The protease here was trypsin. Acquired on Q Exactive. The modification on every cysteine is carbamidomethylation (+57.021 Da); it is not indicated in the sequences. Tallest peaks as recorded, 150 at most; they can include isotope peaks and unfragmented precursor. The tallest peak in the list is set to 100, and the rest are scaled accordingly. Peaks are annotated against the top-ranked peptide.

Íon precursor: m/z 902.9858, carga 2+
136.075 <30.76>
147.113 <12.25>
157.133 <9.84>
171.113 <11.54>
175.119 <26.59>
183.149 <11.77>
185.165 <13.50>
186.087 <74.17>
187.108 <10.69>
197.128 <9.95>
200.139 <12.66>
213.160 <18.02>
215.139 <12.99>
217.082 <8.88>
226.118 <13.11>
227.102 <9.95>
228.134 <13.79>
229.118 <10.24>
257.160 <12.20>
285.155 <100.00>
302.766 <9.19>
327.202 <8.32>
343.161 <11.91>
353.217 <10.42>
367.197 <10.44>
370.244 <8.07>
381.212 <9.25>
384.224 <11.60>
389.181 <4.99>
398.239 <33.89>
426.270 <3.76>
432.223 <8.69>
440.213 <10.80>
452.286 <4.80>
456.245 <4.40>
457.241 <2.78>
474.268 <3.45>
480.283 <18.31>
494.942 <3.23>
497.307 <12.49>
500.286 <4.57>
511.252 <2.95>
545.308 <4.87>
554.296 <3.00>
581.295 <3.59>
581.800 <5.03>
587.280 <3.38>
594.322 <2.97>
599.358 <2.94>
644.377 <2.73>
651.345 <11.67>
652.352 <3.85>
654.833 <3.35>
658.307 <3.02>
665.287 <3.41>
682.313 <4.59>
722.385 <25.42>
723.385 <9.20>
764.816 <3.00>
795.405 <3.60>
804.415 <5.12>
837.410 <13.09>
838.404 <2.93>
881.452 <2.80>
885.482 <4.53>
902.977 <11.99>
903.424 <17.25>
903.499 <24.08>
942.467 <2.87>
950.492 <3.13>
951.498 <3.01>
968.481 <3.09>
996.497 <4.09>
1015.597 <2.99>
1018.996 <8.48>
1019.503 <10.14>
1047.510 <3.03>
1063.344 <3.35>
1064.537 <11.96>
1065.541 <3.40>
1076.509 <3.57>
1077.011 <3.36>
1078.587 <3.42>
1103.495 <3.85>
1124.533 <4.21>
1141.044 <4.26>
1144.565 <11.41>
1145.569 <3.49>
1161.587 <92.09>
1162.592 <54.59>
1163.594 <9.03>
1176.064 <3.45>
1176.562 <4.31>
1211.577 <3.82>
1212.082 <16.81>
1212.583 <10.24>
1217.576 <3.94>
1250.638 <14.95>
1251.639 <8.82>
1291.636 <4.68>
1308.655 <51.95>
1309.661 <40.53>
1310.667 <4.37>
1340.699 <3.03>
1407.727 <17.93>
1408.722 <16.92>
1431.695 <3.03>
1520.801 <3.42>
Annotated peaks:
- 136.075: imm. Y
- 147.113: y1
- 171.113: IG internal
- 185.165: VL-28 internal
- 186.087: b2
- 200.139: NL-28 internal
- 213.160: VL internal
- 228.134: NL internal
- 229.118: LD internal
- 257.160: a3
- 285.155: b3
- 327.202: NVL internal
- 343.161: NLD internal
- 367.197: y3
- 370.244: a4
- 381.212: b4-17
- 398.239: b4
- 426.270: NVLV internal
- 440.213: PNLD internal
- 480.283: y4
- 497.307: b5
- 511.252: PNLDA internal
- 581.295: y11^2
- 581.800: y11^2 isotope
- 594.322: y5
- 644.377: b6
- 651.345: y6
- 652.352: y6 isotope
- 654.833: y12^2
- 722.385: y7
- 723.385: y7 isotope
- 837.410: y8
- 902.977: precursor^2
- 950.492: y9
- 951.498: y9 isotope
- 1047.510: y10-17
- 1064.537: y10
- 1065.541: y10 isotope
- 1144.565: y11-17
- 1145.569: y11-17 isotope
- 1161.587: y11
- 1162.592: y11 isotope
- 1163.594: y11 2nd isotope
- 1291.636: y12-17
- 1308.655: y12
- 1309.661: y12 isotope
- 1310.667: y12 2nd isotope
- 1407.727: y13
- 1408.722: y13 isotope
- 1520.801: y14
Rank 1: ANVLVFPNLDAGNIGYK (prob. 99%)
Calculated mass: 1803.9519 Da | Precursor mass error: +2.8 ppm | Matched intensity: 68% | Backbone bonds with an ion: 14 of 16 | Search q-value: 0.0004 | Order taken from the database: A1-N2, G15-Y16